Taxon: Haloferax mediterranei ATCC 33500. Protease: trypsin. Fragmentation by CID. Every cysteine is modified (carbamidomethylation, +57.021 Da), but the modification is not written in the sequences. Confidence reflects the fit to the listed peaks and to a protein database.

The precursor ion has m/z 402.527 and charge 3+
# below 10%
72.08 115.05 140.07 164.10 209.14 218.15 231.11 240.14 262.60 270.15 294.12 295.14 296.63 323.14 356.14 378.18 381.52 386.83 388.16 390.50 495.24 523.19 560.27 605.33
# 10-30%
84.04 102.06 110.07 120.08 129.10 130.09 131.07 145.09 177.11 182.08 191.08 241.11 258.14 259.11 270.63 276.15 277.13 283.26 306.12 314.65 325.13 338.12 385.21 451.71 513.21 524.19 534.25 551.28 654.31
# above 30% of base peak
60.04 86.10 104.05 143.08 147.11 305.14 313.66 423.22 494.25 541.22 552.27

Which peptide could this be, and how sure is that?
SMHQGIEFQ[+0.9840]K
Estimated confidence: almost certain
Not ruled out: none

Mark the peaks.
imm E-18 at 84.04, imm L/I at 86.10, imm E at 102.06, imm M at 104.05, imm H at 110.07, imm F at 120.08, y1-18 at 129.10, y1-17 at 130.09, y1 at 147.11, a2 at 191.08, y2-18 at 258.14, b5-17^2 at 262.60, y2 at 276.15, b3-18 at 338.12, b3 at 356.14, y3 at 423.22, y8^2 at 494.25, b5-17 at 524.19, y4-18 at 534.25, b5 at 541.22, y4 at 552.27, b6 at 654.31

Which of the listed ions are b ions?
b3, b5 and b6.

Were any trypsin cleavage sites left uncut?
It has none.